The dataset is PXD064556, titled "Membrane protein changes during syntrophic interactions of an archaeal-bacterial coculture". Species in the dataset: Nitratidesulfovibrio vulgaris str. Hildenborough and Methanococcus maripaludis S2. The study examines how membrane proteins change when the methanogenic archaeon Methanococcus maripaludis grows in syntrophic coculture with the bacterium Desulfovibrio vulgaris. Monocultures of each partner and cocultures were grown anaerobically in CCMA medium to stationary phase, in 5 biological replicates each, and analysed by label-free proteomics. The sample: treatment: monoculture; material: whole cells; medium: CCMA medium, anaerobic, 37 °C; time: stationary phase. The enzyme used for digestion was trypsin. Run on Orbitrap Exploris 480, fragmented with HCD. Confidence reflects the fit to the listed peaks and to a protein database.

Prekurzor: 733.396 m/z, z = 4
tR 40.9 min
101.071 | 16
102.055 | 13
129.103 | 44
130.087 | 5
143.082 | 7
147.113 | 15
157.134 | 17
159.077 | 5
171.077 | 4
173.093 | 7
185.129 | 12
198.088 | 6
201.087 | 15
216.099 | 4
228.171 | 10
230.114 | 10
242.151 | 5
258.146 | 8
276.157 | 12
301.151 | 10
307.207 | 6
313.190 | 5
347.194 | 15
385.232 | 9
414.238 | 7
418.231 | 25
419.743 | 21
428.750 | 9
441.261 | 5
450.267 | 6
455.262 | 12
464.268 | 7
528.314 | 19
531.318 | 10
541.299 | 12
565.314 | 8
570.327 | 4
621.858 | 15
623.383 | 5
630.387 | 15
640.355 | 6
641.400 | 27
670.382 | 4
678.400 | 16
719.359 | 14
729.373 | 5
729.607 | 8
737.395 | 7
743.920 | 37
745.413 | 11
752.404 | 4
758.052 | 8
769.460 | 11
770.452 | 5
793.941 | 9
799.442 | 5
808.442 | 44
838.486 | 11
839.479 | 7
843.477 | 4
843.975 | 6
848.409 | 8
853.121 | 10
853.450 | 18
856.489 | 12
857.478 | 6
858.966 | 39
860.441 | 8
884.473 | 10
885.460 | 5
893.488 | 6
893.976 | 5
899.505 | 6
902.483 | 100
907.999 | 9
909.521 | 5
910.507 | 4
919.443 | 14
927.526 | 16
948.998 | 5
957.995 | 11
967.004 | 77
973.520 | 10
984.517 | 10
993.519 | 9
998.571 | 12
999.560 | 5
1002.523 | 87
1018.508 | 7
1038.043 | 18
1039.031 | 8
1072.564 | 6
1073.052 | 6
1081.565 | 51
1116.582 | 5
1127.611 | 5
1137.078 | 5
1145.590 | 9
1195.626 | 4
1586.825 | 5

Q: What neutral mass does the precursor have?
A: Multiplying (m/z − 1.00728) by 4 gives a neutral mass of 2929.555 Da.

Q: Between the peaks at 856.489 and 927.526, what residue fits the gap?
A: Gap of 71.037 observed, consistent with residue mass 71.037 for alanine (A).

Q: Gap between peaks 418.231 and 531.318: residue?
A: For a gap of 113.087, the match is leucine or isoleucine (L/I), with residue mass 113.084.

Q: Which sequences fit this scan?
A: VKTQAIQSAAESTEMLLRIDDVIAAEK
Confidence in the match: near certain, 99%

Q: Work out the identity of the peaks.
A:
| m/z | ion |
|---|---|
| 147.113 | y1 |
| 276.157 | y2 |
| 347.194 | y3 |
| 418.231 | y4 |
| 531.318 | y5 |
| 630.387 | y6 |
| 745.413 | y7 |
| 860.441 | y8 |
| 973.520 | y9 |
| 565.314 | y10²⁺ |
| 621.858 | y11²⁺ |
| 678.400 | y12²⁺ |
| 743.920 | y13²⁺ |
| 808.442 | y14²⁺ |
| 858.966 | y15²⁺ |
| 902.483 | y16²⁺ |
| 967.004 | y17²⁺ |
| 1002.523 | y18²⁺ |
| 1038.043 | y19²⁺ |
| 1081.565 | y20²⁺ |
| 1145.590 | y21²⁺ |
| 228.171 | b2 |
| 528.314 | b5 |
| 641.400 | b6 |
| 769.460 | b7 |
| 385.232 | b7²⁺ |
| 856.489 | b8 |
| 428.750 | b8²⁺ |
| 927.526 | b9 |
| 464.268 | b9²⁺ |
| 998.571 | b10 |
| 1127.611 | b11 |
| 129.103 | y1-H2O |
| 130.087 | y1-NH3 |
| 258.146 | y2-H2O |
| 799.442 | y14-H2O²⁺ |
| 893.976 | y16-NH3²⁺ |
| 957.995 | y17-H2O²⁺ |
| 993.519 | y18-H2O²⁺ |
| 1073.052 | y20-NH3²⁺ |
| 1137.078 | y21-NH3²⁺ |
| 838.486 | b8-H2O |
| 419.743 | b8-H2O²⁺ |
| 909.521 | b9-H2O |
| 910.507 | b9-NH3 |
| 455.262 | b9-H2O²⁺ |
| 143.082 | int AA |
| 157.134 | int AI-CO |
| 159.077 | int SA |
| 173.093 | int AE-CO |
| 185.129 | int AI |
| 198.088 | int QS-H2O |
| 201.087 | int AE |
| 216.099 | int QS |
| 230.114 | int TQ |
| 242.151 | int IQ |
| 301.151 | int TQA |
| 313.190 | int QAI |
| 414.238 | int TQAI |
| 101.071 | Q immonium |
| 102.055 | E immonium |

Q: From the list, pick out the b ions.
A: b2, b5, b6, b7, b8, b9, b10 and b11.

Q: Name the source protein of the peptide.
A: Thermosome subunit (H0S71_04300, A0A7J9S155, Methanococcus maripaludis), residues 494 to 520 (not unique: other genes encoding it, 3).